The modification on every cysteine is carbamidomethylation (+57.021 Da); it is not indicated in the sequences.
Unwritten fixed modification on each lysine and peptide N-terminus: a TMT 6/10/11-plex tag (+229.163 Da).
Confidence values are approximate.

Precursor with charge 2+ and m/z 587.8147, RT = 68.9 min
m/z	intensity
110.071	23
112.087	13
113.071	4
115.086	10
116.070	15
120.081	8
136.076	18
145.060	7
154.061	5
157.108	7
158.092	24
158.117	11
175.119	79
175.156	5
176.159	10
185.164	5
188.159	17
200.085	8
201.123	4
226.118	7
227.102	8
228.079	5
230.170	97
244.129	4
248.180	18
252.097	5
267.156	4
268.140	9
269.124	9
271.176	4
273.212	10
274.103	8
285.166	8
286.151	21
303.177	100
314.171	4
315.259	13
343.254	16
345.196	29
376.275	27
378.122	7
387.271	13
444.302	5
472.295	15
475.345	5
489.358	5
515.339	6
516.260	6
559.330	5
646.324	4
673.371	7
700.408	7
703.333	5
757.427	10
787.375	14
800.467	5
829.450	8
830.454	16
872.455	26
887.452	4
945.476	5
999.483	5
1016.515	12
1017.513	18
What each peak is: 175.119 is y1; 303.177 is y2; 703.333 is y6; 343.254 is b1; 472.295 is b2; 700.408 is b4; 757.427 is b5; 872.455 is b6; 157.108 is y1-H2O; 158.092 is y1-NH3; 285.166 is y2-H2O; 286.151 is y2-NH3; 315.259 is a1; 444.302 is a2; 559.330 is a3; 112.087 is R-NH3 immonium; 230.170 is tag ion
Proposed sequence: LEDLGDQR (firm)
Elemental formula: C46[13C]4H84N13[15N]O18 | Calculated monoisotopic mass: 1173.6193 Da | Error: -3.8 ppm | Cleavages seen: 6 of 7 | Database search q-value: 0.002 | Protein match: Inositol 1,4,5-trisphosphate-gated calcium channel ITPR2 (ITPR2, Q14571) | Order taken from the database: D3-L4

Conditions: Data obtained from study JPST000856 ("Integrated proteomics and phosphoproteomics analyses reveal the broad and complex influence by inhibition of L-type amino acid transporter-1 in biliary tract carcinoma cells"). The material is from Homo sapiens. The sample: strain: KKU-213; material: biliary tract cancer cells; extract: whole proteome. Digested with trypsin. These spectra were measured on Q Exactive.